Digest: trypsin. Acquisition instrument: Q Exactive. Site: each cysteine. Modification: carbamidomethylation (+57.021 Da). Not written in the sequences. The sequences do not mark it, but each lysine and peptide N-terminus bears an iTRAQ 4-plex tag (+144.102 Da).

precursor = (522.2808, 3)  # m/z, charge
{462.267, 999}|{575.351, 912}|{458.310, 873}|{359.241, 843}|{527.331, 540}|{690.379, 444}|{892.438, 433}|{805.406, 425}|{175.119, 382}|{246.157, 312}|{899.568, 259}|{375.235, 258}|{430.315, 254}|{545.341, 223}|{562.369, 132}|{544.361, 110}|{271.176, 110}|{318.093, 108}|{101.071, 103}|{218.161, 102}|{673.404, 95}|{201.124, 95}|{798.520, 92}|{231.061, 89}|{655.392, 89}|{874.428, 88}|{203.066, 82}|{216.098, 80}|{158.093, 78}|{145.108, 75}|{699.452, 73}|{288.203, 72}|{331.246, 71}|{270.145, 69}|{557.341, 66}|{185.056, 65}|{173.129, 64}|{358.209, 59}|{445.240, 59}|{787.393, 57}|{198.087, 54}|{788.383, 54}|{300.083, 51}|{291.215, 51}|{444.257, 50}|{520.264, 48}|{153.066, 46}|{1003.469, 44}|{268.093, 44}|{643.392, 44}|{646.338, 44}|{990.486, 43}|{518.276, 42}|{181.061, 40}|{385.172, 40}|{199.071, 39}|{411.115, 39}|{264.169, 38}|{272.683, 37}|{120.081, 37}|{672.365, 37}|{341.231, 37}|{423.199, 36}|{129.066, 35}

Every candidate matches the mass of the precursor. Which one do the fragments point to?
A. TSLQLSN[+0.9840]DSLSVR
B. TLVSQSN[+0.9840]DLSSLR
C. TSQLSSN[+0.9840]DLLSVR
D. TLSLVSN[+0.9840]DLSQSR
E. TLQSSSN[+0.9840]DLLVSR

Best fit: B

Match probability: 99%
Peak identities: 101.07 is Imm-Q; 145.11 is cleaved tag; 158.09 is y1-NH3; 173.13 is internal LS-CO; 175.12 is y1; 185.06 is internal SN[+0.9840]-H2O; 198.09 is internal SQ-H2O; 201.12 is internal LS; 203.07 is internal SN[+0.9840]; 216.10 is internal SQ; 218.16 is a1; 231.06 is internal N[+0.9840]D; 246.16 is b1; 271.18 is y2-NH3; 288.20 is y2; 300.08 is internal SN[+0.9840]D-H2O; 318.09 is internal SN[+0.9840]D; 331.25 is a2; 341.23 is b2-H2O; 358.21 is y3-NH3; 359.24 is b2; 375.24 is y3; 430.32 is a3; 444.26 is y4-H2O; 445.24 is y4-NH3; 458.31 is b3; 462.27 is y4; 527.33 is b4-H2O; 545.34 is b4; 557.34 is y5-H2O; 575.35 is y5; 655.39 is b5-H2O; 672.37 is y6-H2O; 673.40 is b5; 690.38 is y6; 787.39 is y7-H2O; 788.38 is y7-NH3; 805.41 is y7; 874.43 is y8-H2O; 892.44 is y8; 990.49 is b8; 1003.47 is y9-NH3